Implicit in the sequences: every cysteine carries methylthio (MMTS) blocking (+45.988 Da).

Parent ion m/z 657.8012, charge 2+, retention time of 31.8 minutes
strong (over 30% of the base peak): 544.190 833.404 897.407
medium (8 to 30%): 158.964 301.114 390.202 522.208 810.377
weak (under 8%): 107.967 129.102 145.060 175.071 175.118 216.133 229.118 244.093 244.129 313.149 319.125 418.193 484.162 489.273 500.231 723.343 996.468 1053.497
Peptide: SSSGVSSSM(ox)VSQR
ID confidence: 0.99
Close rivals: none close
PTMs: oxidation on M9
Backbone bonds with an ion: 9 of 12
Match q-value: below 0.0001
Taxon: Saccharomyces cerevisiae
Neutral mass: 1313.588 Da
Order taken from the database: S8-M9, S11-Q12
Peak assignments: internal SG = 145.060 | b2 = 175.071 | y1 = 175.118 | b3-18 = 244.093 | internal SGV = 244.129 | b4-18 = 301.114 | b4 = 319.125 | y3 = 390.202 | b5 = 418.193 | y4 = 489.273 | y6 = 723.343 | y7 = 810.377 | y8-64 = 833.404 | y8 = 897.407 | y9 = 996.468 | y10 = 1053.497

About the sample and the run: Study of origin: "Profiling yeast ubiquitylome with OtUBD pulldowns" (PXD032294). The specimen is from Saccharomyces cerevisiae. Recorded for this sample: material: whole cell lysate, affinity pulldown eluate; medium: YPD; time: mid-exponential phase. The digest was prepared with trypsin. Instrument: Q Exactive.